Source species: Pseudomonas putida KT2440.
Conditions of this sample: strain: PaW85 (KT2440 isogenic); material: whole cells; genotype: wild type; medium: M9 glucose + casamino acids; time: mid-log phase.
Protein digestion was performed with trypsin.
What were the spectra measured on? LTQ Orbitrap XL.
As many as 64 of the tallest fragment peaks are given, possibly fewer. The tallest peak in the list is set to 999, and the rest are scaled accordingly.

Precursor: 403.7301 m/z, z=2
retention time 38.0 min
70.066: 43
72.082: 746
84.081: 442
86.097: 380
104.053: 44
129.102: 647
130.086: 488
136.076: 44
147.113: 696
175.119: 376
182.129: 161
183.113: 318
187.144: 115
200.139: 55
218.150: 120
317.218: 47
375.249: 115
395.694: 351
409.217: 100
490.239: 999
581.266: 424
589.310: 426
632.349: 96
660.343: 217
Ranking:
1. RFADVAK, 95%
PTMs: none | Theoretical neutral mass: 805.4446 Da | Error: +1.3 ppm | Explained intensity: 67% | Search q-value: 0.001 | Taxon: Pseudomonas putida | Precursor neutral mass: 805.446 Da
Ions assigned:
72.082	immonium V
84.081	immonium K-NH3
129.102	y(1)-H2O
130.086	y(1)-NH3
147.113	y(1)
200.139	y(2)-H2O
218.150	y(2)
317.218	y(3)
490.239	b(4)
589.310	b(5)
632.349	a(6)
660.343	b(6)